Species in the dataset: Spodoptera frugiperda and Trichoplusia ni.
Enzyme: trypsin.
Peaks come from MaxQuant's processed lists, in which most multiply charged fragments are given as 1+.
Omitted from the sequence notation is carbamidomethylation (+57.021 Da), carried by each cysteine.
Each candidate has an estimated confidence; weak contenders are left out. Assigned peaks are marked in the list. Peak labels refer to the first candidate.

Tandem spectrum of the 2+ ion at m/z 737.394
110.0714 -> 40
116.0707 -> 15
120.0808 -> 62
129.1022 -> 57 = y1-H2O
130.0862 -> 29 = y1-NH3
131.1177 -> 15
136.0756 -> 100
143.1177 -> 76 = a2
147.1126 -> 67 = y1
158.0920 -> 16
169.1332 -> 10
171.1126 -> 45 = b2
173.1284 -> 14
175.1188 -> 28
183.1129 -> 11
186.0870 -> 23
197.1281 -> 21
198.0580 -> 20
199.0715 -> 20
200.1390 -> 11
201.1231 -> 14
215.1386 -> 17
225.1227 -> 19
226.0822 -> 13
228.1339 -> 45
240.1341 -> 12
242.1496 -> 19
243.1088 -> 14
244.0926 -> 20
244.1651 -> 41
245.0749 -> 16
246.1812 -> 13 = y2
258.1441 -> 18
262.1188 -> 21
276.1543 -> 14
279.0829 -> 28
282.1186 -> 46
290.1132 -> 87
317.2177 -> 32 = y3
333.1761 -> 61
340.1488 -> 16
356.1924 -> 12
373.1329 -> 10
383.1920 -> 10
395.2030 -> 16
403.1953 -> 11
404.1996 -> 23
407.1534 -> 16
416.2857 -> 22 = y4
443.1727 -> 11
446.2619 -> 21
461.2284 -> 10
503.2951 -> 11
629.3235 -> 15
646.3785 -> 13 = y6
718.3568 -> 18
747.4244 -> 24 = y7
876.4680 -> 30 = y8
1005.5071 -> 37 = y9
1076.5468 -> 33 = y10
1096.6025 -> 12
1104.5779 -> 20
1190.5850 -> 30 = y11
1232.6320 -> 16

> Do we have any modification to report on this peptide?
None.

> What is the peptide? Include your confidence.
GIINAEETTEVAVK
Estimated probability: 99%
Alternatives: none close

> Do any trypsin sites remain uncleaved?
There are none.